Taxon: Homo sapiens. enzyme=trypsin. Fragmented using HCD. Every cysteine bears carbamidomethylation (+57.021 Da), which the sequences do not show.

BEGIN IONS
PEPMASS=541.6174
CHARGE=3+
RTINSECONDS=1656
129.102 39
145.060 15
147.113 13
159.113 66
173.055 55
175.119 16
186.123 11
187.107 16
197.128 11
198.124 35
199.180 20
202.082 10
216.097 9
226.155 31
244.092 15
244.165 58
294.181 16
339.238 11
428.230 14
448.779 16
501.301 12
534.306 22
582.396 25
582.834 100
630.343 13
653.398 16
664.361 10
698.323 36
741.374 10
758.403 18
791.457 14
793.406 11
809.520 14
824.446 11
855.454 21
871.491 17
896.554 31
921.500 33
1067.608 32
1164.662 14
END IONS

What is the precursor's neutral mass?
1621.830 Da = 3 × (m/z − 1.00728).

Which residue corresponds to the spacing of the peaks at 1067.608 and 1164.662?
The difference is 97.054, which corresponds to proline (P), residue mass 97.053.

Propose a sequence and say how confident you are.
#1 (+43.01)-EATNPPVIQEEKPK | 99%

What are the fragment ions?
129.10: y(1)-H2O
145.06: a(1)
147.11: y(1)
173.06: b(1)
197.13: int. PV
216.10: a(2)
226.16: y(2)-H2O
244.09: b(2)
244.17: y(2)
294.18: int. PPV
501.30: y(4)
534.31: y(9)++
582.83: y(10)++
630.34: y(5)
664.36: int. PPVIQE
741.37: y(6)-NH3
758.40: y(6)
871.49: y(7)
1067.61: y(9)
1164.66: y(10)

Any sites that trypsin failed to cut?
Count: 0.